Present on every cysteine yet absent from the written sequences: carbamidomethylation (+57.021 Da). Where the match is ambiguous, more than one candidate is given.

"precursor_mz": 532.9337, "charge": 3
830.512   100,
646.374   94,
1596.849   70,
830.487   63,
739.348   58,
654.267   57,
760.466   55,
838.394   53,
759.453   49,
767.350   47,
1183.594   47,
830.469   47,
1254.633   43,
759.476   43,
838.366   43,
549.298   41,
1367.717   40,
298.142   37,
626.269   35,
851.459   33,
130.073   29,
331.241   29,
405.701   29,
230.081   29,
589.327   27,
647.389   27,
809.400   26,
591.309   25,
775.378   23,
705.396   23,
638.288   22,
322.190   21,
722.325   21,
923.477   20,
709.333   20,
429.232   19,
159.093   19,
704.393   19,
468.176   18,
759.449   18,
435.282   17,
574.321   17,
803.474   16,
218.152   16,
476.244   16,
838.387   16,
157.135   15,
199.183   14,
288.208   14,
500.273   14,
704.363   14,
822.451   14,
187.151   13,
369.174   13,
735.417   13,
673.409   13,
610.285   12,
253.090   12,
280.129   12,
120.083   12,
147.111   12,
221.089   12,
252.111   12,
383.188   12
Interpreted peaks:
  147.111 y1
  589.327 y5
  775.378 y7
  1183.594 y11
  1254.633 y12
  1367.717 y13
  230.081 b2
Peptide: DNLASALHDAEEALK (90%)
Backbone bonds with an ion: 6 of 14 | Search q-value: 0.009
Apparently also in the isolation window: SEHNWLALDSLLAK/3 at m/z 532.94, with y6 646.374, b5 654.267, b6 767.350, b7 838.387

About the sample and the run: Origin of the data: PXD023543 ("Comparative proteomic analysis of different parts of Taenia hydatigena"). The biological material was derived from Taenia hydatigena. The study compares the proteomes of two parts of the larval cyst (Cysticercus tenuicollis) of the canine tapeworm Taenia hydatigena: the scolex (CS) and the cyst without the scolex (CWS). The cysts were collected from the mesentery of slaughtered sheep and profiled by label-free LC-MS/MS, with selected proteins validated by Western blotting. Cyst parts ground in liquid nitrogen with protease inhibitors, centrifuged, filtered; SDS-PAGE, gel bands in-gel digested; nanoLC-MS/MS on LTQ Orbitrap Velos, DDA top 8, HCD; Mascot search against Taenia solium database, iBAQ label-free quantification. Proteins were proteolysed with trypsin.